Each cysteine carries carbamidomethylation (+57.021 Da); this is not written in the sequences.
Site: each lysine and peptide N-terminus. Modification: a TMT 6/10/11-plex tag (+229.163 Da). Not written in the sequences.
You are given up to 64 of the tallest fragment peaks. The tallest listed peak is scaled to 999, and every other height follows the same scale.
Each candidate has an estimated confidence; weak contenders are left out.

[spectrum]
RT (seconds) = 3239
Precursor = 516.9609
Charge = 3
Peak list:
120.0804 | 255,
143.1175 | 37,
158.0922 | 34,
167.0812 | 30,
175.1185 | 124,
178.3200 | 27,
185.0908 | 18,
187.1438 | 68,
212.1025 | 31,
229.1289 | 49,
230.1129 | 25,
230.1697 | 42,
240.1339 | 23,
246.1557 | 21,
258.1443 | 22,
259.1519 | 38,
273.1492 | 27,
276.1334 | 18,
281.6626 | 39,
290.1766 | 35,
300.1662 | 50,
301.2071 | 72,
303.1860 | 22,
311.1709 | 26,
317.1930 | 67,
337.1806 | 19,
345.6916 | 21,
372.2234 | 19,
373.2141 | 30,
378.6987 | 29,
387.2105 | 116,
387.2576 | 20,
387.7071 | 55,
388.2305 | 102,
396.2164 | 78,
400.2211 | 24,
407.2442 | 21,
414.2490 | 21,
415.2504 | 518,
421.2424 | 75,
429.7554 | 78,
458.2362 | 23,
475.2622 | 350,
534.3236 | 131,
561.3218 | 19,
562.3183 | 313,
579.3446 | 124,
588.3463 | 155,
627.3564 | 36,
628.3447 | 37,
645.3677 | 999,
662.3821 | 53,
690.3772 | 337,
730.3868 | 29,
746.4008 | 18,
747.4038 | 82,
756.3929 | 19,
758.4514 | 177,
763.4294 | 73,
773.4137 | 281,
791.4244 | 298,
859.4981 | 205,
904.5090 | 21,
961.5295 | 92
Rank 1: ANFQTIGLSAAAR
Chance of being right: 99%
PTMs: only the fixed ones | Share of listed intensity explained: 81% | Backbone bonds with an ion: 12 of 12 | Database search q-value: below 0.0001 | Protein: Intestinal-type alkaline phosphatase (ALPI, P09923) | Residues: 124-136 | Residues whose order the peaks leave open: none
Peaks accounted for:
175.1185 → y1
246.1557 → y2
317.1930 → y3
388.2305 → y4
475.2622 → y5
588.3463 → y6
645.3677 → y7
758.4514 → y8
859.4981 → y9
301.2071 → b1
415.2504 → b2
562.3183 → b3
690.3772 → b4
791.4244 → b5
904.5090 → b6
961.5295 → b7
158.0922 → y1-NH3
229.1289 → y2-NH3
300.1662 → y3-NH3
458.2362 → y5-NH3
627.3564 → y7-H2O
628.3447 → y7-NH3
773.4137 → b5-H2O
387.2576 → a2
534.3236 → a3
662.3821 → a4
763.4294 → a5
212.1025 → internal-QT-H2O
230.1129 → internal-QT
240.1339 → internal-GLS-H2O
258.1443 → internal-GLS
276.1334 → internal-FQ
400.2211 → internal-QTIG
120.0804 → imm F
230.1697 → whole tag

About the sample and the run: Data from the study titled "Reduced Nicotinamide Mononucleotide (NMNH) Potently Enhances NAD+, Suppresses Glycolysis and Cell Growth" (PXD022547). Biological source: Homo sapiens. The sample: material: cultured cells. The digest was prepared with trypsin. Mass spectrometer: Orbitrap Fusion Lumos. Fragmentation method: HCD.